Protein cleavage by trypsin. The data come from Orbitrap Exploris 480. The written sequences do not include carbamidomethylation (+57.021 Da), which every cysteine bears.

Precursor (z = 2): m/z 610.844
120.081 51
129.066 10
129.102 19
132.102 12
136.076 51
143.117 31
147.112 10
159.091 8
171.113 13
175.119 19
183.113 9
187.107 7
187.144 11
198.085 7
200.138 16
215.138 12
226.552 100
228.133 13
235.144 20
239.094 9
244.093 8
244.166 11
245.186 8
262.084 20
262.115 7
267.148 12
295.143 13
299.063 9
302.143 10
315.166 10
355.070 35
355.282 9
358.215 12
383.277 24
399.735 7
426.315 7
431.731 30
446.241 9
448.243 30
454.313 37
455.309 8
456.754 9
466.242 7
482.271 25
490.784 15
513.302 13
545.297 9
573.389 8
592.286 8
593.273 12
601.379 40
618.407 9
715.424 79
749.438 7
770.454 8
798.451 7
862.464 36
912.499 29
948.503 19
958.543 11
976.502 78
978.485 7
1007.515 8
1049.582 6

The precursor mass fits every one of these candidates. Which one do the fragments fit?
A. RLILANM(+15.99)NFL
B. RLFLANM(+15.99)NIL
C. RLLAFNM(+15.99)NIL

Answer: C

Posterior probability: 0.99
What each peak is: 132.102 [y1+], 245.186 [y2+], 383.277 [b3+], 454.313 [b4+], 601.379 [b5+], 715.424 [b6+], 358.215 [b6++], 862.464 [b7+], 431.731 [b7++], 976.502 [b8+], 545.297 [b9++], 912.499 [b8-CH4SO+], 355.282 [a3+], 573.389 [a5+], 948.503 [a8+], 446.241 [int LAFN], 120.081 [Imm-F]